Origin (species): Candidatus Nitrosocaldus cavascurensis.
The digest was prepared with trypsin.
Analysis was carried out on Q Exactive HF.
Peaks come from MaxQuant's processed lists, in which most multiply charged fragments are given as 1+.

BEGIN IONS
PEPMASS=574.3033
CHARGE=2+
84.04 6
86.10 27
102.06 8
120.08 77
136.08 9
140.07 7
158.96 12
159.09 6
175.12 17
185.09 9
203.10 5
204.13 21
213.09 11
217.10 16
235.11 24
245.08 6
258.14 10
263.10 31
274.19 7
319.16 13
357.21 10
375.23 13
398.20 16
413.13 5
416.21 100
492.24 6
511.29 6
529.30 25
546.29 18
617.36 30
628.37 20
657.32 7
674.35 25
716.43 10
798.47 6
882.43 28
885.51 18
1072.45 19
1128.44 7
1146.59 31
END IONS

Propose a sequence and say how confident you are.
FDSGLVLPN[+0.9840]GK (almost certain)

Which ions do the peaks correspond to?
204.13 [y(2)] | 319.16 [y(3)] | 416.21 [y(4)] | 529.30 [y(5)] | 628.37 [y(6)] | 798.47 [y(8)] | 885.51 [y(9)] | 263.10 [b(2)] | 398.20 [y(4)-H2O] | 235.11 [a(2)] | 185.09 [PN[+0.9840]-CO internal] | 213.09 [PN[+0.9840] internal] | 258.14 [SGL internal] | 357.21 [SGLV internal] | 86.10 [imm(L/I)] | 120.08 [imm(F)]

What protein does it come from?
Cupredoxin (NCAV_1650, A0A2K5AT37), residues 109 to 119.

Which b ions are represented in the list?
b2.